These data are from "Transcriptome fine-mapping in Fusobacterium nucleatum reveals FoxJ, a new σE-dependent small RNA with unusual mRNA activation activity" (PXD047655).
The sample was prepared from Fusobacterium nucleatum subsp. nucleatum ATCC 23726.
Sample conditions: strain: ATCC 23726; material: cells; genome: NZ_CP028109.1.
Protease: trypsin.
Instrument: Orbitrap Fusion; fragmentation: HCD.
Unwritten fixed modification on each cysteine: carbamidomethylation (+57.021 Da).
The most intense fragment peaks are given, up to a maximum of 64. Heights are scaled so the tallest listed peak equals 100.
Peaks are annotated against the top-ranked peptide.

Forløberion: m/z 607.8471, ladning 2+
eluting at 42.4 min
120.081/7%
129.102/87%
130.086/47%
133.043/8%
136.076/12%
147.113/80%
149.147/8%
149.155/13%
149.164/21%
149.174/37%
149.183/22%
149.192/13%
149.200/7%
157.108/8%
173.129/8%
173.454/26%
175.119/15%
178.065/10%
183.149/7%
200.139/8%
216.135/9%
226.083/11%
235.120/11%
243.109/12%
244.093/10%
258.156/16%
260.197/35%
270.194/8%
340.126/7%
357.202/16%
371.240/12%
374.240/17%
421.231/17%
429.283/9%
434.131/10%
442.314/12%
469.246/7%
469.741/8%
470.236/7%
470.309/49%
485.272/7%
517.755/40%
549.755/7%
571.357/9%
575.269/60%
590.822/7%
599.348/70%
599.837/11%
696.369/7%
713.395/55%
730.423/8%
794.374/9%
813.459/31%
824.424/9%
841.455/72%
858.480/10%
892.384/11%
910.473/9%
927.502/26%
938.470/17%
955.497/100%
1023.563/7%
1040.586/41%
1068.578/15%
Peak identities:
y1 +K: 147.113
y2 +L: 260.197
y3 +N: 374.240
b2 +RL: 270.194
b3 +T: 371.240
b4 +V: 470.309
b5 +E: 599.348
b6 +N: 713.395
b6^2: 357.202
b7 +Q: 841.455
b7^2: 421.231
b8 +N: 955.497
b9 +L: 1068.578
y1-H2O: 129.102
y1-NH3: 130.086
y4-NH3: 485.272
b6-NH3: 696.369
b7-NH3: 824.424
b8-NH3: 938.470
b8-H2O^2: 469.246
b8-NH3^2: 469.741
a4: 442.314
a5: 571.357
a7: 813.459
a8: 927.502
a9: 1040.586
int(EN-H2O): 226.083
int(NQ): 243.109
int(EN): 244.093
int(NQNL): 470.236
Candidates:
- RLTVENQNLK	99%
Modifications: none
Formula: C51H91N17O17
Species: Fusobacterium nucleatum
Residues whose order the peaks leave open: R1-L2